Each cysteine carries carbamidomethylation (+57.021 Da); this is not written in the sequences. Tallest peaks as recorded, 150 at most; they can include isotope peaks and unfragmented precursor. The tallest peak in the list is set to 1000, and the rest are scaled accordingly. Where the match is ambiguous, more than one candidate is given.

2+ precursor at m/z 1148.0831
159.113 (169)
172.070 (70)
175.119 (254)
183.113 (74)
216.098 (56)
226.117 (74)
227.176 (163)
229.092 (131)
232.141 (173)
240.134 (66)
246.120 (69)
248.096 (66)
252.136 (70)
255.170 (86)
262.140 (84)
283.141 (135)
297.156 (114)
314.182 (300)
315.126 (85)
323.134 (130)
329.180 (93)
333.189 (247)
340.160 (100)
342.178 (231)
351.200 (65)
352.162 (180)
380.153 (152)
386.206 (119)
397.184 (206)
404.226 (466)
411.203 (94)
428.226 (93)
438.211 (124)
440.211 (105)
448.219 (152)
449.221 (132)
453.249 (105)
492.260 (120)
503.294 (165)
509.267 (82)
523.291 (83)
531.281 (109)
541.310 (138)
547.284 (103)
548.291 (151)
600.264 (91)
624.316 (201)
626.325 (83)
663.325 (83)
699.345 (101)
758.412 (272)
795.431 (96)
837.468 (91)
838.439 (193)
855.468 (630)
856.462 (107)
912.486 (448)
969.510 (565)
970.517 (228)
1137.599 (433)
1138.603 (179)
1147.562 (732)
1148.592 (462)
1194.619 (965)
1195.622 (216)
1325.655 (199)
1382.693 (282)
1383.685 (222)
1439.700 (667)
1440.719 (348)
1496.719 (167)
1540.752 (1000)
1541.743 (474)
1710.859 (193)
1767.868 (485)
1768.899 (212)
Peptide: SVGGGGLGGITGGMGPAGGPPGTVATGR - 0.99
Molecular formula: C95H159N31O33S
Precursor error: +3.4 ppm
Share of listed intensity explained: 64%
Bond coverage: 17 of 27
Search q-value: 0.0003
Species: Chlamydomonas reinhardtii
Precursor neutral mass: 2294.152 Da
Assignments:
y18: 1540.752
y14: 1194.619
y17: 1439.700
y9: 855.468
y11: 969.510
y21: 1767.868
y18 isotope: 1541.743
y4: 404.226
y10: 912.486
y13: 1137.599
y16: 1382.693
y8: 758.412
y1: 175.119
y3: 333.189
y11 isotope: 970.517
y16 isotope: 1383.685
y14 isotope: 1195.622
b6-H2O: 397.184
b9-H2O: 624.316
y15: 1325.655
b11-H2O: 838.439
y20: 1710.859
y13 isotope: 1138.603
y2: 232.141
a2: 159.113
y5: 503.294
b4-H2O: 283.141
internal GGGG: 229.092
b5-H2O: 340.160
internal GGIT: 329.180
y9-H2O: 837.468
y15(2+): 663.325
b3-H2O: 226.117
internal GPP: 252.136
internal GGG: 172.070
internal TGG: 216.098

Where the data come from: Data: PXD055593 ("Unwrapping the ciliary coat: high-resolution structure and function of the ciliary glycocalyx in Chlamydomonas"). Sample: Chlamydomonas reinhardtii. Experimental condition: strain: M32; genotype: wild type; material: isolated cilia. Proteins were subjected to digestion with trypsin. The instrument was Q Exactive HF, and the fragmentation method was HCD.